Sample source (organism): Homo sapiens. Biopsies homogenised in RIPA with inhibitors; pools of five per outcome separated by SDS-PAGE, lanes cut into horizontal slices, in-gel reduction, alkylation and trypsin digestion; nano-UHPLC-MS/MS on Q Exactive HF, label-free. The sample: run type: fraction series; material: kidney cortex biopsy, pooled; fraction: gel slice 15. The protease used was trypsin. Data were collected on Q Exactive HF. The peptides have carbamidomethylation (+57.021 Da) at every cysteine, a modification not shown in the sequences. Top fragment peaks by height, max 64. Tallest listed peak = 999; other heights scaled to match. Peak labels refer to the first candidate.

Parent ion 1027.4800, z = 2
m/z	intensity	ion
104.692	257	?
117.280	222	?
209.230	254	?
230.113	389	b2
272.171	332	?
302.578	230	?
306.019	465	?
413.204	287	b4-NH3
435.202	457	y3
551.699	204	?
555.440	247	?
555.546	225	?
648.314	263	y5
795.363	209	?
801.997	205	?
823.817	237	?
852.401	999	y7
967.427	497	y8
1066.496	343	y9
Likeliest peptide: QTVTGGDSEIVDGFNVCQK, probable, 90%
Mass error: +1.6 ppm
Share of listed intensity explained: 51%
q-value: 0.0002
Precursor neutral mass: 2052.945 Da
Order not fixed by the main ion series: Q1-T2, V3-I10, G13-F14, N15-V16, C17-K19